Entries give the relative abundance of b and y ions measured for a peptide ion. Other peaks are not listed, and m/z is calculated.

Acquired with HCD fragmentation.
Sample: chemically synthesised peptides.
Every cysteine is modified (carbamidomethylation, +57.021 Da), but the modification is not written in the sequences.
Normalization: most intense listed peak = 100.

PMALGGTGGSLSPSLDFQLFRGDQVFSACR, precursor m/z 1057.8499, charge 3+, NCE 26
[175.119:4] y1
[229.101:39] b2
[300.138:100] b3
[335.150:1] y2
[406.187:1] y3
[413.222:42] b4
[470.243:14] b5
[493.219:1] y4
[527.265:10] b6
[598.285:1] y10^2+
[628.312:12] b7
[640.287:2] y5
[671.820:2] y11^2+
[685.334:3] b8
[728.362:2] y12^2+
[739.356:1] y6
[742.355:2] b9
[792.391:1] y13^2+
[829.387:3] b10
[865.925:14] y14^2+
[867.414:11] y7
[923.439:3] y15^2+
[942.471:4] b11
[1023.497:1] y17^2+
[1029.503:7] b12
[1072.023:22] y18^2+
[1115.539:13] y19^2+
[1153.068:2] b23^2+
[1172.081:7] y20^2+
[1215.597:5] y21^2+
[1217.097:3] b24^2+
[1244.108:7] y22^2+
[1272.619:17] y23^2+
[1323.142:6] y24^2+
[1342.632:1] y11
[1351.653:7] y25^2+
[1380.164:22] y26^2+
[1436.706:7] y27^2+
[1441.699:1] b16
[1472.224:4] y28^2+

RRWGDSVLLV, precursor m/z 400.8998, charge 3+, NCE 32
[118.086:73] y1
[231.170:16] y2
[336.172:93] b5^2+
[379.688:97] b6^2+
[429.222:92] b7^2+
[485.764:100] b8^2+
[530.355:4] y5
[542.307:7] b9^2+
[857.438:16] b7
[970.522:5] b8

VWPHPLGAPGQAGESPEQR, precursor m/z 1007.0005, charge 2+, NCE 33
[175.119:10] y1
[286.155:41] b2
[303.178:15] y2
[383.208:5] b3
[520.267:22] b4
[529.273:11] y4
[578.273:12] y11^2+
[616.305:17] y5
[617.319:3] b5
[747.371:51] y15^2+
[787.425:3] b7
[802.369:8] y7
[815.900:25] y16^2+
[858.462:10] b8
[864.427:100] y17^2+
[873.406:11] y8
[957.466:11] y18^2+
[1058.486:4] y10
[1155.539:75] y11
[1226.576:12] y12
[1283.597:29] y13
[1396.682:12] y14
[1397.696:7] b14
[1493.734:96] y15

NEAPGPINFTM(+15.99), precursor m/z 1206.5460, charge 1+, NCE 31
[166.053:3] y1
[244.093:9] b2
[267.101:14] y2
[315.130:9] b3
[412.183:1] b4
[414.169:3] y3
[469.204:2] b5
[528.212:9] y4
[679.341:8] b7
[738.349:19] y6
[793.384:4] b8
[795.371:8] y7
[892.423:100] y8
[940.452:4] b9
[963.460:13] y9

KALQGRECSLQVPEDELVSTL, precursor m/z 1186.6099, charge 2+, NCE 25
[233.150:2] y2
[313.223:1] b3
[320.182:2] y3
[441.282:2] b4
[532.334:3] y5
[654.405:3] b6
[661.377:6] y6
[685.864:7] b12^2+
[776.404:2] y7
[783.447:5] b7
[798.912:3] b14^2+
[856.425:17] b15^2+
[920.947:24] b16^2+
[943.478:2] b8
[966.473:4] y17^2+
[977.489:53] b17^2+
[1002.499:99] y9
[1027.023:100] b18^2+
[1030.502:4] y18^2+
[1030.510:4] b9
[1070.539:33] b19^2+
[1087.044:2] y19^2+
[1101.567:11] y10
[1121.063:25] b20^2+
[1122.562:3] y20^2+
[1143.594:12] b10
[1229.626:2] y11
[1271.652:10] b11
[1342.710:7] y12
[1370.721:55] b12

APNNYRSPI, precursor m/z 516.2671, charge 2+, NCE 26
[132.102:3] y1
[169.097:11] b2
[229.155:12] y2
[316.187:4] y3
[397.183:5] b4
[432.222:3] y7^2+
[450.720:12] b8^2+
[472.288:6] y4
[480.749:100] y8^2+
[635.351:18] y5
[716.347:3] b6
[749.394:16] y6
[803.379:10] b7
[863.437:37] y7
[960.490:3] y8

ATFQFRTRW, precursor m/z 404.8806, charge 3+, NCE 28
[173.092:6] b2
[205.097:4] y1
[309.677:1] y4^2+
[361.198:1] y2
[383.211:4] y5^2+
[447.241:15] y6^2+
[462.246:1] y3
[504.772:1] b8^2+
[520.775:100] y7^2+
[571.299:56] y8^2+
[618.347:2] y4

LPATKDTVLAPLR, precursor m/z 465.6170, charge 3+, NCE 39
[175.119:73] y1
[193.132:22] y3^2+
[211.144:23] b2
[282.181:7] b3
[288.203:12] y2
[385.250:86] y7^2+
[385.256:86] y3
[456.293:90] y4
[506.811:4] y9^2+
[569.377:100] y5
[626.351:4] b6
[668.445:15] y6
[727.398:3] b7
[769.493:24] y7
[826.467:7] b8
[884.520:43] y8
[1012.615:9] y9
[1113.663:5] y10

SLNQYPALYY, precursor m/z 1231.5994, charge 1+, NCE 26
[201.123:1] b2
[315.166:2] b3
[345.145:3] y2
[443.225:12] b4
[458.229:3] y3
[606.288:29] b5
[626.318:100] y5
[703.341:3] b6
[774.378:8] b7
[789.382:16] y6
[887.462:27] b8
[917.440:1] y7
[1031.483:1] y8
[1050.526:17] b9

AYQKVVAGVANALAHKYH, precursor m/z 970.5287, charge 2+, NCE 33
[156.077:42] y1
[235.108:40] b2
[319.140:38] y2
[363.166:63] b3
[447.235:25] y3
[491.261:24] b4
[584.294:46] y4
[590.330:100] b5
[655.331:31] y5
[675.867:5] y13^2+
[689.398:33] b6
[725.402:3] y14^2+
[760.435:16] b7
[768.415:12] y6
[789.449:13] y15^2+
[811.462:5] b16^2+
[817.457:6] b8
[839.452:11] y7
[892.994:6] b17^2+
[916.525:7] b9
[953.495:11] y8
[1024.532:26] y9
[1123.601:8] y10
[1180.622:52] y11
[1251.659:60] y12
[1350.728:67] y13
[1449.796:30] y14
[1493.822:4] b15
[1577.891:8] y15

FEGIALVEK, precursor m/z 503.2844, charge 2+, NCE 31
[147.113:7] y1
[276.155:10] y2
[277.118:42] b2
[334.140:17] b3
[375.224:14] y3
[488.308:9] y4
[559.345:25] y5
[631.345:1] b6
[672.429:5] y6
[729.451:100] y7
[858.493:22] y8

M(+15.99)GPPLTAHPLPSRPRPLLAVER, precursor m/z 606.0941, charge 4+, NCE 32
[175.119:15] y1
[205.064:13] b2
[302.117:8] b3
[304.162:1] y2
[464.281:1] y12^3+
[474.267:2] y4
[512.254:1] b5
[525.825:2] y9^2+
[534.326:14] y14^3+
[580.013:13] y15^3+
[603.692:9] y16^3+
[637.374:31] y17^3+
[675.069:18] y18^3+
[695.917:7] y12^2+
[707.420:100] y19^3+
[739.771:39] y20^3+
[752.460:2] y13^2+
[758.778:24] y21^3+
[797.488:3] y7
[800.986:24] y14^2+
[869.515:4] y15^2+
[955.558:1] y17^2+
[974.551:1] b18^2+
[1012.100:1] y18^2+
[1060.626:1] y19^2+

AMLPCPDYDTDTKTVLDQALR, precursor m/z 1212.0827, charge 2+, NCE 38
[175.119:43] y1
[203.085:48] b2
[288.203:17] y2
[359.240:9] y3
[487.299:100] y4
[602.326:20] y5
[715.410:32] y6
[814.478:26] y7
[819.920:9] y14^2+
[915.526:49] y8
[925.960:42] y16^2+
[1043.621:22] y9
[1054.502:14] y18^2+
[1144.668:43] y10
[1259.695:16] y11
[1360.743:37] y12
[1475.770:18] y13

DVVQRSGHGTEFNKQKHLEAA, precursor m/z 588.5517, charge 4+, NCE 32
[161.092:49] y2
[215.103:59] b2
[290.135:4] y3
[314.171:12] b3
[403.219:8] y4
[440.225:21] b8^2+
[462.767:6] y8^2+
[468.736:13] b9^2+
[519.259:13] b14^3+
[519.260:13] b10^2+
[537.274:12] y14^3+
[540.278:19] y5
[556.281:12] y15^3+
[583.781:36] b11^2+
[585.292:6] y16^3+
[593.322:11] y10^2+
[637.326:16] y17^3+
[650.329:27] b17^3+
[657.315:19] b12^2+
[668.373:18] y6
[680.012:31] y18^3+
[688.024:19] b18^3+
[708.367:11] y12^2+
[713.035:100] y19^3+
[714.337:16] b13^2+
[731.038:29] b19^3+
[736.878:23] y13^2+
[742.384:22] b7
[754.717:13] b20^3+
[778.384:12] b14^2+
[796.431:13] y7
[879.443:6] b8
[906.461:6] b16^2+